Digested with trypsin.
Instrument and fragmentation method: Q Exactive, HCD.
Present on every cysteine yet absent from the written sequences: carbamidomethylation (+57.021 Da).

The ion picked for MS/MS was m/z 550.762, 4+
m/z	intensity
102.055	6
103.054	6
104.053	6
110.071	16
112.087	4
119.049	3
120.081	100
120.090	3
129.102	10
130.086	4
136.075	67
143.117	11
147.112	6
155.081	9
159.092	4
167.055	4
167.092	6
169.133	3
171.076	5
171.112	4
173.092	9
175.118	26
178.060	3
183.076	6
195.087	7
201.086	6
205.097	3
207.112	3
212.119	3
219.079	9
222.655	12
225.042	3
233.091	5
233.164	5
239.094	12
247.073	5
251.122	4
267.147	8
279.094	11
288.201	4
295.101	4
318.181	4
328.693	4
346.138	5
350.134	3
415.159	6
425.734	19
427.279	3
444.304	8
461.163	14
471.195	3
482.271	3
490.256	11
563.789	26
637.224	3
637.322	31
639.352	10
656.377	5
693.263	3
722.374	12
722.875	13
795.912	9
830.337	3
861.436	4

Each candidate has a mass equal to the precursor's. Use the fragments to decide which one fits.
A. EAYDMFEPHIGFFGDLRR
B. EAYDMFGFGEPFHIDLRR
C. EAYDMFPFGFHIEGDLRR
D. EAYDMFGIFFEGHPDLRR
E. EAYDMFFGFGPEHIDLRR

D: EAYDMFGIFFEGHPDLRR. In terms of matched b and y ions, the counts are 7 for A, 7 for B, 7 for C, 13 for D and 7 for E.

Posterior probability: 99%
Annotated peaks:
| m/z | ion |
|---|---|
| 102.06 | a1 |
| 104.05 | immonium M |
| 110.07 | immonium H |
| 112.09 | immonium R-NH3 |
| 120.08 | immonium F |
| 136.08 | immonium Y |
| 143.12 | internal GI-CO |
| 167.09 | internal GH-CO |
| 171.11 | internal GI |
| 173.09 | a2 |
| 175.12 | y1 |
| 183.08 | b2-H2O |
| 195.09 | internal GH |
| 201.09 | b2 |
| 205.10 | internal FG |
| 219.08 | internal DM-CO |
| 222.66 | y3 2+ |
| 247.07 | internal DM |
| 318.18 | internal FGI |
| 328.69 | y5 2+ |
| 346.14 | b3-H2O |
| 350.13 | internal AYD |
| 425.73 | y7 2+ |
| 427.28 | y3-NH3 |
| 444.30 | y3 |
| 461.16 | b4-H2O |
| 471.20 | internal FEGH |
| 482.27 | internal PDLR |
| 490.26 | y8 2+ |
| 563.79 | y9 2+ |
| 637.32 | y10 2+ |
| 639.35 | y5-NH3 |
| 656.38 | y5 |
| 722.37 | y12 2+ |
| 722.88 | y12 2+ isotope |
| 795.91 | y13 2+ |
| 861.44 | y14 2+ |